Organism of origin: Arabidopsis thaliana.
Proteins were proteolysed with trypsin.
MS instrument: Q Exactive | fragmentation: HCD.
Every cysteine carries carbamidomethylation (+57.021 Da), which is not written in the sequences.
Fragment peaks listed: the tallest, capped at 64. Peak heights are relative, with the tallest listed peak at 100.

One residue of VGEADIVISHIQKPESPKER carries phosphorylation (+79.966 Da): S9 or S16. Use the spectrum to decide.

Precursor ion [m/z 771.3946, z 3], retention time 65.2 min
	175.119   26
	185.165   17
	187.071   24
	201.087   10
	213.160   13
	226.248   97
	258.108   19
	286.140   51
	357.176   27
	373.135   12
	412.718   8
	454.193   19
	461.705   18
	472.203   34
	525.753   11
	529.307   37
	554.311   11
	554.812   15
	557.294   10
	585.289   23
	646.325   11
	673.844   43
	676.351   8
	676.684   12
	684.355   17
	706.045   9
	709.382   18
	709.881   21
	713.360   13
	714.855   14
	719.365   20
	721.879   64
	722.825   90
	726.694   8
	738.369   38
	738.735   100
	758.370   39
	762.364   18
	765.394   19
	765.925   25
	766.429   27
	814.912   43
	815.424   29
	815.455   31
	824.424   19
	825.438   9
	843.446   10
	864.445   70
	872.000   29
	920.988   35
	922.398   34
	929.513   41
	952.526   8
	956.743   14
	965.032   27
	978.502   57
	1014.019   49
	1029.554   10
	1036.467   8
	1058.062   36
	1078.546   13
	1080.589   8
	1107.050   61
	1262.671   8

The assignment to S16 agrees with y7++ at 461.705, y11++ at 714.855 and y7 at 922.398, while the assignment to S9 does not. So it is S16: VGEADIVISHIQKPES[Phospho]PKER.

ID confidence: 0.99
Identified fragments:
  175.119 y1
  529.307 y4
  922.398 y7
  461.705 y7++
  525.753 y8++
  646.325 y10++
  714.855 y11++
  758.370 y12++
  814.912 y13++
  864.445 y14++
  920.988 y15++
  978.502 y16++
  1014.019 y17++
  676.351 y17+++
  1078.546 y18++
  719.365 y18+++
  1107.050 y19++
  738.369 y19+++
  286.140 b3
  357.176 b4
  472.203 b5
  585.289 b6
  684.355 b7
  1262.671 b12
  824.424 y7-H3PO4
  412.718 y7-H3PO4++
  952.526 y8-H3PO4
  1080.589 y9-H3PO4
  709.382 y12-H3PO4++
  765.925 y13-H3PO4++
  815.455 y14-H3PO4++
  872.000 y15-H3PO4++
  929.513 y16-H3PO4++
  965.032 y17-H3PO4++
  1029.554 y18-H3PO4++
  1058.062 y19-H3PO4++
  454.193 b5-H2O
  843.446 b16-H3PO4++
  557.294 a6
  738.735 precursor-H3PO4+++
  765.394 precursor-H2O+++
  185.165 internal IV-CO
  187.071 internal GE
  201.087 internal EA
  213.160 internal IV
  258.108 internal GEA
  373.135 internal GEAD
  676.684 y17+++ isotope
  709.881 y12-H3PO4++ isotope
  766.429 y13-H3PO4++ isotope